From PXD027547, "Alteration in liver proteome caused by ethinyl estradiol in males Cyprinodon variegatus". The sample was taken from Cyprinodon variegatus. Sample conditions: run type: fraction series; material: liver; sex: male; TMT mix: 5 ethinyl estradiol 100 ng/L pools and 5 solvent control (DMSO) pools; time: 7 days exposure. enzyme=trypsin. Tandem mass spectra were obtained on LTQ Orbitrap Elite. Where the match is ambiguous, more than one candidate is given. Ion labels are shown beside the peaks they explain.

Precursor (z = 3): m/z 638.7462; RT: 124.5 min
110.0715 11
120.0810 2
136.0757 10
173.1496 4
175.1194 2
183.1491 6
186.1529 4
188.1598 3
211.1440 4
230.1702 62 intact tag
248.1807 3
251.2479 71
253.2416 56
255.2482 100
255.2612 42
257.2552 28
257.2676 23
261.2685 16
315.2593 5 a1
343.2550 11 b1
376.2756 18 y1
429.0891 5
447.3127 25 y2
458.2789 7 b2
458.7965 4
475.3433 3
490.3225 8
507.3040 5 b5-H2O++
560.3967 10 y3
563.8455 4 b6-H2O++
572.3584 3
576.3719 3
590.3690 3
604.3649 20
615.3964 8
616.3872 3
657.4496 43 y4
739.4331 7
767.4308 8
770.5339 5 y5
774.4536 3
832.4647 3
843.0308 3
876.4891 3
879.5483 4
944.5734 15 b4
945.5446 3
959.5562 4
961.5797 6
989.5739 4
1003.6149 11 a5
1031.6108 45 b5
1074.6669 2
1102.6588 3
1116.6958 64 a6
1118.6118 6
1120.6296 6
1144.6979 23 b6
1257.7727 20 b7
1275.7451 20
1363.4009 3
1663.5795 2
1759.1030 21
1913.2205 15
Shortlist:
* (tmt)-IN(deam)K(tmt)ESLLPIAK(tmt): 99%
Modified residues: a TMT 6/10/11-plex tag on the N-terminus, deamidation on N2, a TMT 6/10/11-plex tag on K3 and a TMT 6/10/11-plex tag on K11; Formula: C80[13C]12H159N16[15N]3O23; Precursor mass error: -0.1 ppm; Intensity explained: 39%; Bonds covered: 9 of 10; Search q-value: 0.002; Residues the ladder does not order: K3-E4